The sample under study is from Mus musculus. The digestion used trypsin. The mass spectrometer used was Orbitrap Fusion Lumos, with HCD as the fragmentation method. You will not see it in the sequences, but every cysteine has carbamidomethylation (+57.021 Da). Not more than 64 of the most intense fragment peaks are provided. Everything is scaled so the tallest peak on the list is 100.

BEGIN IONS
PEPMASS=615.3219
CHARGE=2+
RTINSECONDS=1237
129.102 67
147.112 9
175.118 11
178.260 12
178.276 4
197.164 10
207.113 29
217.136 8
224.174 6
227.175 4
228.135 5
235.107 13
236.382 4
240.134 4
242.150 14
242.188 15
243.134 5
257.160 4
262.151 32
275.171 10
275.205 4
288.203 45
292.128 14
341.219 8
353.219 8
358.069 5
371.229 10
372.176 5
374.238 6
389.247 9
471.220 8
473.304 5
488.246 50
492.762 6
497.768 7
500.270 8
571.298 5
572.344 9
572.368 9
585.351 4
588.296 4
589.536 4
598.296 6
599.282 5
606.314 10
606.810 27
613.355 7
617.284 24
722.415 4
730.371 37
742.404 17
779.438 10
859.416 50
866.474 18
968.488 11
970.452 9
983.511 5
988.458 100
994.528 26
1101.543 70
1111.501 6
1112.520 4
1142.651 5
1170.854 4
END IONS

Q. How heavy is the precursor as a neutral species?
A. In daltons, 1228.629, from (m/z − 1.00728) × 2.

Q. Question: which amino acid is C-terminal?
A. R = arginine.

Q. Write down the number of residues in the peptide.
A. It has 10 residues.

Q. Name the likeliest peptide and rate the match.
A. KLEELEPESR (99%)

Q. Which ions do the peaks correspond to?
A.
y1	175.118
b2-H2O	224.174
b2	242.188
internal LE	243.134
y2	262.151
b3-H2O	353.219
b3	371.229
internal LEE	372.176
y4-NH3	471.220
y4	488.246
b4	500.270
y5-H2O	599.282
p-H2O^2	606.314
p-NH3^2	606.810
b5	613.355
y5	617.284
y6	730.371
b6	742.404
y7	859.416
b8	968.488
y8-H2O	970.452
y8	988.458
y9	1101.543